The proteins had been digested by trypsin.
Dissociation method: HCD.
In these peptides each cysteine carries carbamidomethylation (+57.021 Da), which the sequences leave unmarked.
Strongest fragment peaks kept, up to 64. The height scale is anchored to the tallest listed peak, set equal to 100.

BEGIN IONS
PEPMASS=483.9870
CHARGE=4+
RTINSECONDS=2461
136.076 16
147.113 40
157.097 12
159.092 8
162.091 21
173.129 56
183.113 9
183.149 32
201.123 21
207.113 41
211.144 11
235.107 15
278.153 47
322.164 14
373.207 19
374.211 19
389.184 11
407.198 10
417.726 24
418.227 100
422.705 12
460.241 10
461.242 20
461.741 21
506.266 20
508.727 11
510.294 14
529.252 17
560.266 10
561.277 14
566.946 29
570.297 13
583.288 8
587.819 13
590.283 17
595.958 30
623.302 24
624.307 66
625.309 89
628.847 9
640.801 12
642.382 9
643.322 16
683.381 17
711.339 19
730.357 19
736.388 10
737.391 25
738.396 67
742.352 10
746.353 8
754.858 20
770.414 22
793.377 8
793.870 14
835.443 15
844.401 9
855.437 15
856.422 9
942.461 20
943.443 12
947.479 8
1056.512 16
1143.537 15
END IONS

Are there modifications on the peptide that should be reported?
Modifications to report: none.

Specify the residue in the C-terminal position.
Lysine, K.

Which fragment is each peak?
147.113: y1 +K, 278.153: y2 +M, 407.198: y3 +E, 506.266: y4 +V, 643.322: y5 +H, 322.164: y5^2, 730.357: y6 +S, 844.401: y7 +N, 422.705: y7^2, 508.727: y9^2 +GD, 793.377: y14^2, 529.252: y14^3, 566.946: y15^3 +L, 595.958: y16^3 +S, 235.107: b2 +FS, 389.184: y3-H2O, 625.309: y5-H2O, 754.858: b14-H2O^2, 207.113: a2

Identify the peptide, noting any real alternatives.
FSLARQVDGDNSHVEMK (99%)